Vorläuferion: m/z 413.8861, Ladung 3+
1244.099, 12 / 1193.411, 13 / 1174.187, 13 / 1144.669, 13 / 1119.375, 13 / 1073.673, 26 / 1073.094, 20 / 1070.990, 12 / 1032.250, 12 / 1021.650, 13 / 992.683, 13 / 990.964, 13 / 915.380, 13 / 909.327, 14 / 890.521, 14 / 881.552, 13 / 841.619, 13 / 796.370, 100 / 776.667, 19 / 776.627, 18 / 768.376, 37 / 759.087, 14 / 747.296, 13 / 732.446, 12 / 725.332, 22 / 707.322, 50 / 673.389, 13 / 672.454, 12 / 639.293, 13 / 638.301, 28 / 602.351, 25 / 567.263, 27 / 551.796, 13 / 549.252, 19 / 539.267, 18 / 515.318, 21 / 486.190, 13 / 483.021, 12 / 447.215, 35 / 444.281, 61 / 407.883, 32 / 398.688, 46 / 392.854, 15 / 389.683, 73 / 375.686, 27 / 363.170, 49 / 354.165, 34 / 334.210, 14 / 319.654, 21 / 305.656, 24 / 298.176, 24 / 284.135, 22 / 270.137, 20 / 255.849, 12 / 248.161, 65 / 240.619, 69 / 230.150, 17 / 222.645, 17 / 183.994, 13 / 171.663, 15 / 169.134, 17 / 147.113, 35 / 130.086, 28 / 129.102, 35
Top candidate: HRADSASAPVTK [near certain, 99%]
Theoretical neutral mass: 1238.6367 Da
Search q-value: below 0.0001
Taxon: Chlamydomonas reinhardtii
Neutral mass: 1238.636 Da
Ions assigned:
- 129.102: y1-H2O
- 130.086: y1-NH3
- 147.113: y1
- 222.645: y4^2+
- 230.150: y2-H2O
- 240.619: b4^2+
- 248.161: y2
- 284.135: b5^2+
- 298.176: internal-PVT
- 319.654: b6^2+
- 354.165: b7-H2O^2+
- 363.170: b7^2+
- 389.683: b8-H2O^2+
- 398.688: b8^2+
- 407.883: precursor-H2O^3+
- 444.281: y4
- 447.215: b9^2+
- 515.318: y5
- 539.267: a5
- 549.252: b5-H2O
- 551.796: y11^2+
- 567.263: b5
- 602.351: y6
- 638.301: b6
- 673.389: y7
- 707.322: b7-H2O
- 725.332: b7
- 768.376: a8
- 796.370: b8

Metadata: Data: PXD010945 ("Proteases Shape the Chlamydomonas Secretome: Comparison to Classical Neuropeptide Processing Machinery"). Species: Chlamydomonas reinhardtii. The digestion used trypsin. The data come from Orbitrap Fusion.